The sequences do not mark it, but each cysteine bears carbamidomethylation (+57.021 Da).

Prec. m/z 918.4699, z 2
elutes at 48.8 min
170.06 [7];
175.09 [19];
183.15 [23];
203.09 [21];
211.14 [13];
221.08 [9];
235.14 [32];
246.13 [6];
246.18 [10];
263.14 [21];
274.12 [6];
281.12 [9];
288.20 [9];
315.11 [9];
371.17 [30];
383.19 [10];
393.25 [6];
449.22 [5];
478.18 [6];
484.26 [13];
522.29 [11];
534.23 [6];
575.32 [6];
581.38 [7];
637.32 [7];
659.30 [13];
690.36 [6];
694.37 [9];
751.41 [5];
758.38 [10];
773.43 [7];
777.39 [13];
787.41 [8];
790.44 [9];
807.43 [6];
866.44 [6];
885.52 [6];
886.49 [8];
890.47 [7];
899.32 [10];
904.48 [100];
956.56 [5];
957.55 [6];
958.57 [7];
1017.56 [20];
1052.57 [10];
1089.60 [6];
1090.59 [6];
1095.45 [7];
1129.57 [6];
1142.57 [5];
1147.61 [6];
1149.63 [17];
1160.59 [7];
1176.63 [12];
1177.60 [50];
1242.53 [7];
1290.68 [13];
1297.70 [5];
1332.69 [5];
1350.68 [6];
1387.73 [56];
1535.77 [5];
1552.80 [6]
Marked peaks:
int PI-CO 183.15
int PI 211.14
a2 235.14
int IC-CO 246.13
y2 246.18
b2 263.14
int IC 274.12
int PIC 371.17
int PGLD 383.19
b3 449.22
int PICL 484.26
y4 522.29
y5 637.32
y12²⁺ 694.37
y13²⁺ 787.41
y7 807.43
y8 904.48
y9 1017.56
y10 1177.60
y11 1290.68
y12 1387.73
Call: YVWPICLPGLDFEVK 99%
Modifications: only the fixed ones
Theoretical neutral mass: 1834.9328 Da
Precursor mass error: -4.1 ppm
Explained intensity: 56%
Bond coverage: 10 of 14
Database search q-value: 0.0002
From protein: Probable threonine protease PRSS50 (PRSS50, M3YUP0)
Neutral mass: 1834.925 Da

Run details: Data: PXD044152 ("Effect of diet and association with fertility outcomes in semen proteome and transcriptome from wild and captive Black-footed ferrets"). Biological source: Mustela nigripes. Proteolysis: trypsin.